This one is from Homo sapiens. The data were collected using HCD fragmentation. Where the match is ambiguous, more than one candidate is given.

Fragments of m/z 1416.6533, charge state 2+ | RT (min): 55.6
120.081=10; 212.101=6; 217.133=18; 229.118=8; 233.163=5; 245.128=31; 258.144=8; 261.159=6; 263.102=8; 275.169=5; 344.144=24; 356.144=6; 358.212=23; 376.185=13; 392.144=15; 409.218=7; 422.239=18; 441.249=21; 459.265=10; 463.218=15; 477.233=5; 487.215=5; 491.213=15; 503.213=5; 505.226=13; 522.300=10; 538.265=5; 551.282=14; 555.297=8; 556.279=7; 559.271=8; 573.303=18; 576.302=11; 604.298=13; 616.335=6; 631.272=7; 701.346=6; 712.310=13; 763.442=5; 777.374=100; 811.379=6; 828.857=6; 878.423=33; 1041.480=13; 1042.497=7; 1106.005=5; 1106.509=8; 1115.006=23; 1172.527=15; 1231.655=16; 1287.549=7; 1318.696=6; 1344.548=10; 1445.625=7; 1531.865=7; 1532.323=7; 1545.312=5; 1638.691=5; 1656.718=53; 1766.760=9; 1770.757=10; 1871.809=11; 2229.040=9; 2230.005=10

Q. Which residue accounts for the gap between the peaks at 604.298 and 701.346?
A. A gap of 97.048 fits proline (P), residue mass 97.053.

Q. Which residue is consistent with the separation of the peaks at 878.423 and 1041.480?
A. The spacing comes out at 163.057. That corresponds to tyrosine (Y), residue mass 163.063.

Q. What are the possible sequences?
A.
1) VEDFLPFLTNPNTGDMYTPEEFQK - 0.99

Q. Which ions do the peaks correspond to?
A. y2 +QK 275.169, y3 +F 422.239, y4 +E 551.282, y6 +PE 777.374, y7 +T 878.423, y8 +Y 1041.480, y9 +M 1172.527, y10 +D 1287.549, y12 +TG 1445.625, y14 +PN 1656.718, y14(2+) 828.857, y15 +N 1770.757, y16 +T 1871.809, y19(2+) +PFL 1115.006, b2 +VE 229.118, b3 +D 344.144, b4 +F 491.213, b5 +L 604.298, b6 +P 701.346, y2-NH3 258.144, y14-H2O 1638.691, y19-H2O(2+) 1106.005, y19-NH3(2+) 1106.509, a4 463.218, a5 576.302, int. NP 212.101, int. PF-CO 217.133, int. FL-CO 233.163, int. PF 245.128, int. FL 261.159, int. DF 263.102, int. PEE 356.144, int. FLP 358.212, int. DFL 376.185, int. EDF 392.144, int. PEEF 503.213, int. EDFL 505.226, int. PFLTN 573.303, int. PEEFQ 631.272, immonium F 120.081

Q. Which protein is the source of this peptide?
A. Deubiquitinase OTUD6B (OTUD6B, Q8N6M0), residues 191 to 214.

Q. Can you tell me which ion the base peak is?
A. The m/z 777.374 peak is y6, meaning the last 6 residues (PEEFQK), charge 1+.